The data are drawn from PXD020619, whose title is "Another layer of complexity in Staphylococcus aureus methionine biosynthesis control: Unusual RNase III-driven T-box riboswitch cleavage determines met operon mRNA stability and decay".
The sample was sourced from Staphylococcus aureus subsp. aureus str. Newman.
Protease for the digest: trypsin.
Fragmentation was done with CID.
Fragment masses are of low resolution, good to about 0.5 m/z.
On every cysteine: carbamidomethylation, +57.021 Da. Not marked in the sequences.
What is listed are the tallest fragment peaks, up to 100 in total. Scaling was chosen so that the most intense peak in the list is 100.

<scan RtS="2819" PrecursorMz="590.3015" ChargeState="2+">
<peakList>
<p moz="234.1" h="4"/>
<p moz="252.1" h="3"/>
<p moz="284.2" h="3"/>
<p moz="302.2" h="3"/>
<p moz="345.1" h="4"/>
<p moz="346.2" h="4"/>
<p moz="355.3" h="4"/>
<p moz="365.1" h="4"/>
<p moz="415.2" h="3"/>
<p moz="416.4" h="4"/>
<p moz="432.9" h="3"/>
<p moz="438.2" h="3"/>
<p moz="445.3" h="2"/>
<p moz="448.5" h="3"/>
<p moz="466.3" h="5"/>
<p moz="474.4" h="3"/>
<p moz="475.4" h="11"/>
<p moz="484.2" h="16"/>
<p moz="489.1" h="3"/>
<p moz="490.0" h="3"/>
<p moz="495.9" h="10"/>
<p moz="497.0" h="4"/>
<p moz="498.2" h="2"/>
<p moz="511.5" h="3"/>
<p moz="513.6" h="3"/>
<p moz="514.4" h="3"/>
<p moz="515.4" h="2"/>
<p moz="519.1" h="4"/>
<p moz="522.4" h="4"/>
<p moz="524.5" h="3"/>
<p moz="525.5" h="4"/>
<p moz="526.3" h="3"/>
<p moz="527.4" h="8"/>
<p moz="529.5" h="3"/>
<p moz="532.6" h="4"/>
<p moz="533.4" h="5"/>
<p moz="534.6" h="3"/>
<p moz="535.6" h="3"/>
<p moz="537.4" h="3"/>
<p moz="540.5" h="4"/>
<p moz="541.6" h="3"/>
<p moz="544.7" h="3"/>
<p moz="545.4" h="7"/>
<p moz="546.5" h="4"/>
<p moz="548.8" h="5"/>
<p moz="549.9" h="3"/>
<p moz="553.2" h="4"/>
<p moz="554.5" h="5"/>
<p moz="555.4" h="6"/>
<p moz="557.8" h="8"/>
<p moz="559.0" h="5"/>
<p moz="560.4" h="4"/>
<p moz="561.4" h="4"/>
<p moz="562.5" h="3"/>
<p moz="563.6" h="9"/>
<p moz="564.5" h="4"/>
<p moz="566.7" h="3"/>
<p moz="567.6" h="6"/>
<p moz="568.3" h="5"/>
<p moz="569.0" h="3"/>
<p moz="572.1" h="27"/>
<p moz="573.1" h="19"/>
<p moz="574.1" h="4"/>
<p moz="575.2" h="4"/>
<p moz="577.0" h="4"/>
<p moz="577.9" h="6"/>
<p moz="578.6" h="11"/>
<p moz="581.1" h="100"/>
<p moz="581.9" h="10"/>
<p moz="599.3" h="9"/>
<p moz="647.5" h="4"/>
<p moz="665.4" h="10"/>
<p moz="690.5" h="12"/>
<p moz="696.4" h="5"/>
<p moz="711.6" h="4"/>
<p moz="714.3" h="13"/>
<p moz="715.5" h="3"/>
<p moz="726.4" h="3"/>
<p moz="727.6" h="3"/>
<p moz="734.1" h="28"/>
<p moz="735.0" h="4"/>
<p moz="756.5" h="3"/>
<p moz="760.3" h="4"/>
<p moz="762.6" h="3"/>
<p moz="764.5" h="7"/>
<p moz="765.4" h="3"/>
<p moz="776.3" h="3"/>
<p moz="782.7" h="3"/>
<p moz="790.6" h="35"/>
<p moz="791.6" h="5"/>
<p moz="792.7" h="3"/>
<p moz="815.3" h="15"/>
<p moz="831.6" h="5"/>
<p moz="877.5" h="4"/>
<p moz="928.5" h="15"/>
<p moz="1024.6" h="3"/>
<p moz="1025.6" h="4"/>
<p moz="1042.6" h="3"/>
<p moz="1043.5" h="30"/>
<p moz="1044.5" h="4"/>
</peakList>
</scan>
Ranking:
1. K(+8)DLTDDELGR(+10): 99%
PTMs: a heavy SILAC label on K1 and a heavy SILAC label on R10 | Chemical formula: C35[13C]12H80N8[15N]6O20 | Monoisotopic mass: 1178.5898 Da | Intensity explained: 31% | Bond coverage: 7 of 9 | Protein's organism: Staphylococcus aureus | Precursor neutral mass: 1178.588 Da
Fragment annotation: b2 at 252.1 | y3 at 355.3 | b3 at 365.1 | a4 at 438.2 | y4 at 484.2 | precursor-H2O++ at 581.1 | y5 at 599.3 | y6 at 714.3 | y7 at 815.3 | y8 at 928.5 | y9 at 1043.5 | y9 isotope at 1044.5